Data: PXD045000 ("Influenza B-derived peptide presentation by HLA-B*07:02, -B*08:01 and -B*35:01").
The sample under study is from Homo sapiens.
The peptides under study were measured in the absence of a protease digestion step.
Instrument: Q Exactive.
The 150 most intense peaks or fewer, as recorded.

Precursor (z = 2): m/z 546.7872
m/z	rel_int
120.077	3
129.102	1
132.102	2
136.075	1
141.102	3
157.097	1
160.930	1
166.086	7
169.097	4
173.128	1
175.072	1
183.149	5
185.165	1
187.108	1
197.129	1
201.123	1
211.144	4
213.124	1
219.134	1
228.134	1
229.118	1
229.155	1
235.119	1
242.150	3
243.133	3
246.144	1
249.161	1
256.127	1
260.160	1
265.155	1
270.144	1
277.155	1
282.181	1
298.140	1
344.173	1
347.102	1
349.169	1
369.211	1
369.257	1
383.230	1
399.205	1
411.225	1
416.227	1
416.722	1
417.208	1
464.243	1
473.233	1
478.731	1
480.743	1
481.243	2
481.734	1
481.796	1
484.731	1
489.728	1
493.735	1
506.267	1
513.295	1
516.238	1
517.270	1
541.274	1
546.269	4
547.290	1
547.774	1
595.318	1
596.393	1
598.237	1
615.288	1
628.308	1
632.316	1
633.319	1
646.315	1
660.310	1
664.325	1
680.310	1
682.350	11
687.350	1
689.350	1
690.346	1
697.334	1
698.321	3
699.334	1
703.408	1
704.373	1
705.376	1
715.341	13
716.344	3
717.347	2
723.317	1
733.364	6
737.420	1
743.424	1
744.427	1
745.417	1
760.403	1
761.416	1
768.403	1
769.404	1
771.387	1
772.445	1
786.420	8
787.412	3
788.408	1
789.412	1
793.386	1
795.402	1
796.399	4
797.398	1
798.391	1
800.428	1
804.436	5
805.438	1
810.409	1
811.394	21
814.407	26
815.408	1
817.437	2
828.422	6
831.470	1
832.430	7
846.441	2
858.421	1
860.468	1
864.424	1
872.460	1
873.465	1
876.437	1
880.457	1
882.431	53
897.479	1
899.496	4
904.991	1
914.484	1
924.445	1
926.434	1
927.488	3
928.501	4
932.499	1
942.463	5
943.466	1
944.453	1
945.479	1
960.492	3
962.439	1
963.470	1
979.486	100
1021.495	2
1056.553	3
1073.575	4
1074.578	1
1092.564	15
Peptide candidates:
1) LPAESRSSVF, secure
Modified residues: none
Elemental formula: C48H77N13O16
Mass error: -1.2 ppm
Explained intensity: 59%
Protein match: NADH dehydrogenase (ubiquinone) complex I, assembly factor 6 (NDUFAF6, Q330K2)
Residues: 79-88
Species: Homo sapiens
Residues the ladder does not order: R6-S8
Interpreted peaks:
mz,ion
166.086,y1
265.155,y2
595.318,y5
682.350,y6
811.394,y7
882.431,y8
979.486,y9
211.144,b2
282.181,b3
411.225,b4
828.422,b8
927.488,b9
793.386,y7-H2O
864.424,y8-H2O
481.243,y9-H2O²⁺
481.734,y9-NH3²⁺
810.409,b8-H2O
183.149,a2
383.230,a4
800.428,a8
899.496,a9
1092.564,precursor
141.102,internal-PA-CO
169.097,internal-PA
175.072,internal-SS
187.108,internal-SV
298.140,internal-PAE
541.274,internal-PAESR
628.308,internal-PAESRS